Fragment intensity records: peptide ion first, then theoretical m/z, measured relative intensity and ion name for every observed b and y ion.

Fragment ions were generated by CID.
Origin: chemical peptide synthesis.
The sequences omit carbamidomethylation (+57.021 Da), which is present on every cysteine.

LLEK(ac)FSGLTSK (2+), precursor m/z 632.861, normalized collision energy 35
227.175 ... 16 b2+, 234.145 ... 8 y2+, 335.193 ... 29 y3+,
356.218 ... 8 b3+, 448.277 ... 8 y4+, 455.256 ... 3 y8++,
505.298 ... 33 y5+, 516.292 ... 3 b9++, 519.777 ... 71 y9++,
526.324 ... 31 b4+, 576.319 ... 30 y10++, 592.330 ... 67 y6+,
673.392 ... 20 b5+, 739.398 ... 100 y7+, 760.424 ... 11 b6+,
817.445 ... 5 b7+, 909.504 ... 53 y8+, 930.529 ... 19 b8+,
1031.577 ... 9 b9+, 1038.547 ... 86 y9+, 1118.609 ... 4 b10+,
1151.631 ... 2 y10+

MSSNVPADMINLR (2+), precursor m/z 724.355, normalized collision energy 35
402.246 ... 3 y3+, 420.155 ... 2 b4+, 465.247 ... 1 y8++,
515.330 ... 2 y4+, 519.223 ... 28 b5+, 615.319 ... 2 y11++,
646.370 ... 2 y5+, 761.397 ... 2 y6+, 832.435 ... 1 y7+,
929.487 ... 100 y8+, 933.380 ... 1 b9+, 1028.556 ... 4 y9+,
1046.464 ... 2 b10+, 1142.599 ... 2 y10+, 1273.592 ... 1 b12+

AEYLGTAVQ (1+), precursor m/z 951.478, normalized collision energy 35
475.251 ... 6 y5+, 534.256 ... 3 b5+, 588.335 ... 13 y6+,
635.304 ... 8 b6+, 706.341 ... 45 b7+, 751.398 ... 13 y7+,
805.409 ... 100 b8+

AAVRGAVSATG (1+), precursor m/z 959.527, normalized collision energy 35
335.156 ... 2 y4+, 398.251 ... 100 b4+, 434.225 ... 6 y5+,
455.272 ... 27 b5+, 526.310 ... 19 b6+, 562.283 ... 13 y7+,
625.378 ... 38 b7+, 712.410 ... 44 b8+, 718.384 ... 40 y8+,
783.447 ... 42 b9+, 817.453 ... 34 y9+, 884.495 ... 78 b10+,
888.490 ... 16 y10+

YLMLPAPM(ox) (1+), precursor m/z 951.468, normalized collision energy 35
277.155 ... 3 b2+, 334.143 ... 3 y3+, 408.195 ... 9 b3+,
431.196 ... 100 y4+, 521.279 ... 12 b4+, 544.280 ... 15 y5+,
618.332 ... 4 b5+, 675.320 ... 6 y6+, 689.369 ... 52 b6+,
786.422 ... 3 b7+

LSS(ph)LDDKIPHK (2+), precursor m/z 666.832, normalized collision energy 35
201.123 ... 3 b2+, 284.172 ... 11 y2+, 368.122 ... 6 b3+,
381.224 ... 100 y3+, 420.181 ... 2 b7++, 476.723 ... 8 b8++,
481.206 ... 4 b4+, 483.274 ... 17 y8++, 494.309 ... 24 y4+,
566.774 ... 35 y9++, 593.779 ... 29 b10++, 596.233 ... 20 b5+,
610.290 ... 22 y10++, 622.404 ... 41 y5+, 711.260 ... 16 b6+,
737.430 ... 18 y6+, 839.355 ... 23 b7+, 852.457 ... 14 y7+,
952.439 ... 63 b8+, 965.541 ... 27 y8+, 1049.491 ... 3 b9+,
1132.540 ... 1 y9+, 1186.550 ... 5 b10+

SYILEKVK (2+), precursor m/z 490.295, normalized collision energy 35
147.113 ... 3 y1+, 246.181 ... 6 y2+, 251.103 ... 48 b2+,
252.163 ... 4 y4++, 364.187 ... 22 b3+, 365.247 ... 31 y6++,
374.276 ... 15 y3+, 446.779 ... 12 y7++, 477.271 ... 5 b4+,
503.319 ... 28 y4+, 606.313 ... 6 b5+, 616.403 ... 89 y5+,
729.487 ... 100 y6+, 734.408 ... 3 b6+, 833.477 ... 16 b7+

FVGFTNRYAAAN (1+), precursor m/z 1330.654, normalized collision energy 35
665.337 ... 3 y6+, 779.379 ... 3 y7+, 822.426 ... 19 b7+,
880.427 ... 1 y8+, 985.489 ... 7 b8+, 1027.496 ... 3 y9+,
1056.526 ... 5 b9+, 1084.517 ... 5 y10+, 1127.563 ... 14 b10+,
1198.600 ... 100 b11+

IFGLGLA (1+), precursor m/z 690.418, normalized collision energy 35
261.160 ... 4 b2+, 318.181 ... 8 b3+, 373.245 ... 5 y4+,
430.266 ... 10 y5+, 431.265 ... 5 b4+, 488.287 ... 18 b5+,
577.334 ... 2 y6+, 601.371 ... 100 b6+

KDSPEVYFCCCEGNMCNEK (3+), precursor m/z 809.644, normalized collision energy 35
244.129 ... 3 b2+, 276.155 ... 3 y2+, 331.161 ... 3 b3+,
341.138 ... 2 y5++, 390.198 ... 14 y3+, 398.160 ... 2 y6++,
410.198 ... 2 b7++, 428.214 ... 2 b4+, 483.732 ... 4 b8++,
491.192 ... 3 y8++, 550.229 ... 45 y4+, 557.257 ... 14 b5+,
563.747 ... 5 b9++, 571.207 ... 11 y9++, 643.763 ... 12 b10++,
651.223 ... 27 y10++, 656.325 ... 73 b6+, 681.269 ... 28 y5+,
723.778 ... 10 b11++, 731.238 ... 49 y11++, 788.299 ... 53 b12++,
795.312 ... 12 y6+, 816.810 ... 1 b13++, 819.388 ... 38 b7+,
852.334 ... 48 y7+, 873.831 ... 8 b14++, 886.304 ... 100 y13++,
935.838 ... 14 y14++, 939.352 ... 28 b15++, 966.457 ... 30 b8+,
981.376 ... 22 y8+, 1000.359 ... 2 y15++, 1019.367 ... 17 b16++,
1048.886 ... 23 y16++, 1076.389 ... 10 b17++, 1092.402 ... 4 y17++,
1126.487 ... 14 b9+, 1141.407 ... 30 y9+, 1149.915 ... 4 y18++,
1286.518 ... 5 b10+, 1301.438 ... 13 y10+, 1446.549 ... 2 b11+,
1461.468 ... 2 y11+

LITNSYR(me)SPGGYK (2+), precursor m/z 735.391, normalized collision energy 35
227.175 ... 3 b2+, 310.176 ... 6 y2+, 328.223 ... 2 b3+,
367.198 ... 6 y3+, 424.219 ... 6 y4+, 431.743 ... 1 b7++,
442.266 ... 4 b4+, 471.246 ... 22 y8++, 475.259 ... 2 b8++,
514.762 ... 5 y9++, 521.272 ... 24 y5+, 523.785 ... 2 b9++,
529.298 ... 2 b5+, 552.296 ... 2 b10++, 571.783 ... 16 y10++,
580.807 ... 2 b11++, 608.304 ... 19 y6+, 622.307 ... 100 y11++,
662.338 ... 5 b12++, 678.849 ... 28 y12++, 692.361 ... 5 b6+,
778.421 ... 12 y7+, 862.478 ... 15 b7+, 941.484 ... 16 y8+,
949.510 ... 35 b8+, 1028.516 ... 17 y9+, 1103.584 ... 8 b10+,
1142.559 ... 13 y10+, 1160.606 ... 20 b11+, 1243.607 ... 33 y11+,
1323.669 ... 32 b12+

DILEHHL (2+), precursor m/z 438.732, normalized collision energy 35
132.102 ... 2 y1+, 229.118 ... 31 b2+, 269.161 ... 8 y2+,
324.677 ... 37 y5++, 342.202 ... 7 b3+, 373.185 ... 10 b6++,
381.219 ... 20 y6++, 406.220 ... 22 y3+, 471.245 ... 2 b4+,
535.262 ... 31 y4+, 608.304 ... 2 b5+, 648.346 ... 100 y5+,
745.363 ... 9 b6+